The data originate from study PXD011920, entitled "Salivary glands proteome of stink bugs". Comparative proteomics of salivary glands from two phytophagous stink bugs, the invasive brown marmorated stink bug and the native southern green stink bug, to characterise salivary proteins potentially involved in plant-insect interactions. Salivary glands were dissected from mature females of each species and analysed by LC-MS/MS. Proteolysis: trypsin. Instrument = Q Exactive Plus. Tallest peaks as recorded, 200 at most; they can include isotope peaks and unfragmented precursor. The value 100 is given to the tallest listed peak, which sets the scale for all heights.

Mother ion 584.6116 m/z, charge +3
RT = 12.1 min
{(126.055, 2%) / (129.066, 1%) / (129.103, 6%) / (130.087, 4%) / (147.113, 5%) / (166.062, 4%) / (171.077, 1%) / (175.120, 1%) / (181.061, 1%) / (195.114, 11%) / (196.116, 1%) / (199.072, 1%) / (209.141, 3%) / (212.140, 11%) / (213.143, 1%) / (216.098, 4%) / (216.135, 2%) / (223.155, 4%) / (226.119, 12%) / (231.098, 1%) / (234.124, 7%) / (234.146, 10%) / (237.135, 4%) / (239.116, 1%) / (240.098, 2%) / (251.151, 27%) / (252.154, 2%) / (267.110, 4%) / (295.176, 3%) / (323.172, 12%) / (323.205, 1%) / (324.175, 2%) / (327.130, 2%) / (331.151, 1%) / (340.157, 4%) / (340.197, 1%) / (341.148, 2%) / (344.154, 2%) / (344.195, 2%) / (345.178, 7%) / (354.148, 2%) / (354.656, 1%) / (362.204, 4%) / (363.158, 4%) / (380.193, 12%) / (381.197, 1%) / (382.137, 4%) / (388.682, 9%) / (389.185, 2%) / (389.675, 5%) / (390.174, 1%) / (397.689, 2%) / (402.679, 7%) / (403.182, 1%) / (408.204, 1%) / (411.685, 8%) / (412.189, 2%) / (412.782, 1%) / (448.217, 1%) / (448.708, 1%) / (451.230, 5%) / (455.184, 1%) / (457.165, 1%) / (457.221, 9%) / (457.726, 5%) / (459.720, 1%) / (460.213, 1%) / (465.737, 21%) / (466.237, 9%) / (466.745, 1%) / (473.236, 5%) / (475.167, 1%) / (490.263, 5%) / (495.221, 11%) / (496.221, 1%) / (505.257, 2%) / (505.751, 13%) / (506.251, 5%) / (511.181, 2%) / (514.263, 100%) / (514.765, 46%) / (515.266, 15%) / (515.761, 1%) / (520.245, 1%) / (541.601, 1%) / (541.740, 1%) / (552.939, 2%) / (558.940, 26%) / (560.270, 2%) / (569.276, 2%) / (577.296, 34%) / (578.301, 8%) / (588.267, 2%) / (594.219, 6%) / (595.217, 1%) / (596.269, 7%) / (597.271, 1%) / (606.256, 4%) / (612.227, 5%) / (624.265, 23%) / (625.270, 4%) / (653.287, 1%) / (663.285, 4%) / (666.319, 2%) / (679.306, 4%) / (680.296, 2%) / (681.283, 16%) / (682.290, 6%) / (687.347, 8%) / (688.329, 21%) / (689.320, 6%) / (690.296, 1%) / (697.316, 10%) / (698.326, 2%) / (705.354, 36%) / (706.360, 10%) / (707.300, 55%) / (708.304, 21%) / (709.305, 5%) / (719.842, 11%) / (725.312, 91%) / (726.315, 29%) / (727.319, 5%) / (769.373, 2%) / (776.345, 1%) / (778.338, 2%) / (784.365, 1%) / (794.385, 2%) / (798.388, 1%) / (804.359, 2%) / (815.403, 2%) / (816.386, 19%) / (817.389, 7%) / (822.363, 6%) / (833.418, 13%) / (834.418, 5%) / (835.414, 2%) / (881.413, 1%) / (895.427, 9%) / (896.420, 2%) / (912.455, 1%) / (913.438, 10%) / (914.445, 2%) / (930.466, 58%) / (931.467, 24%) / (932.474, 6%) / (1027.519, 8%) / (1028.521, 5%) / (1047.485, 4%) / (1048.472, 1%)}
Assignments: 147.113 y1, 234.146 y2, 362.204 y3, 490.263 y4, 577.296 y5, 705.354 y6, 833.418 y7, 930.466 y8, 465.737 y8 2+, 1027.519 y9, 514.263 y9 2+, 251.151 b2, 380.193 b3, 495.221 b4, 624.265 b5, 725.312 b6, 363.158 b6 2+, 822.363 b7, 411.685 b7 2+, 460.213 b8 2+, 1047.485 b9, 588.267 b10 2+, 129.103 y1-H2O, 130.087 y1-NH3, 216.135 y2-H2O, 344.195 y3-H2O, 345.178 y3-NH3, 473.236 y4-NH3, 560.270 y5-NH3, 687.347 y6-H2O, 688.329 y6-NH3, 815.403 y7-H2O, 816.386 y7-NH3, 408.204 y7-H2O 2+, 912.455 y8-H2O, 913.438 y8-NH3, 457.221 y8-NH3 2+, 505.257 y9-H2O 2+, 505.751 y9-NH3 2+, 606.256 b5-H2O, 707.300 b6-H2O, 804.359 b7-H2O, 402.679 b7-H2O 2+, 223.155 a2, 596.269 a5, 697.316 a6, 195.114 internal PP, 216.098 internal QS, 226.119 internal PQ, 231.098 internal ET, 239.116 internal HE-CO, 267.110 internal HE, 323.172 internal PPQ, 344.154 internal QQS, 382.137 internal HED, 451.230 internal PPQQ, 475.167 internal EDET, 511.181 internal HEDE, 666.319 internal PPQQSQ, 196.116 internal PP iso1, 252.154 b2 iso1, 324.175 internal PPQ iso1, 381.197 b3 iso1, 403.182 b7-H2O 2+ iso1, 412.189 b7 2+ iso1, 457.726 y8-NH3 2+ iso1, 466.237 y8 2+ iso1, 496.221 b4 iso1, 506.251 y9-NH3 2+ iso1, 514.765 y9 2+ iso1, 515.266 y9 2+ iso2, 578.301 y5 iso1, 597.271 a5 iso1, 625.270 b5 iso1, 698.326 a6 iso1, 706.360 y6 iso1, 708.304 b6-H2O iso1, 709.305 b6-H2O iso2, 726.315 b6 iso1, 727.319 b6 iso2, 817.389 y7-NH3 iso1, 834.418 y7 iso1, 835.414 y7 iso2, 914.445 y8-NH3 iso1, 931.467 y8 iso1, 932.474 y8 iso2, 1028.521 y9 iso1
First choice: LHEDETPPQQSQQSK (confidence 99%)
Modified residues: none
Elemental formula: C72H114N22O29
Monoisotopic mass: 1750.8122 Da
Precursor mass error: +0.4 ppm
Share of listed intensity explained: 82%
Bonds covered: 13 of 14
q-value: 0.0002
Residues the ladder does not order: L1-H2